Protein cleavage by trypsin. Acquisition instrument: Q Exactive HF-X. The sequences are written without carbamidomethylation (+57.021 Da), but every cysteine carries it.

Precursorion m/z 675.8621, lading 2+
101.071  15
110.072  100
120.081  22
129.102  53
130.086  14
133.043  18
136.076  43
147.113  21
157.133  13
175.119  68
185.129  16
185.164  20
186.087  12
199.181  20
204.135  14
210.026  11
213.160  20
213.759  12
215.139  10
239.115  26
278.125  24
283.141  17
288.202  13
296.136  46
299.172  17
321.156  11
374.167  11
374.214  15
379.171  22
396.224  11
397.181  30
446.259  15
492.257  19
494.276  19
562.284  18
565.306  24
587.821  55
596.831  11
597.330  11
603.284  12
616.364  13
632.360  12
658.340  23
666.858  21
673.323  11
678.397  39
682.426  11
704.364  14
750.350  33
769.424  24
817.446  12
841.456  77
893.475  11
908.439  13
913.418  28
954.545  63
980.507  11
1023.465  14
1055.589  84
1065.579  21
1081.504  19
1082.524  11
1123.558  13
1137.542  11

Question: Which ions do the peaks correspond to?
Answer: y1 +R 175.119, y4 +GVY 494.276, y5 +A 565.306, y6 +L 678.397, y7 +Y 841.456, y8 +L 954.545, y9 +T 1055.589, y10++ +H 596.831, b3 +SAH 296.136, b4 +T 397.181, b6 +LY 673.323, y2-NH3 321.156, y10-H2O++ 587.821, b3-H2O 278.125, b4-H2O 379.171, b5-H2O 492.257, prec-H2O++ 666.858, internal LA-CO 157.133, internal LA 185.129, internal TL 215.139, internal HT 239.115, imm. H 110.072, imm. Y 136.076, y10++ iso1 597.330

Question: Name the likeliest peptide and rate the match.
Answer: SAHTLYLAGVYR
Match probability: 99%
Also possible: none found

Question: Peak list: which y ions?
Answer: y1, y4, y5, y6, y7, y8, y9 and y10.

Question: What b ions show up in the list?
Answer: b3, b4 and b6.

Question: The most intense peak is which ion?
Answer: Assignment for m/z 110.072: imm. H, i.e. the immonium ion of histidine.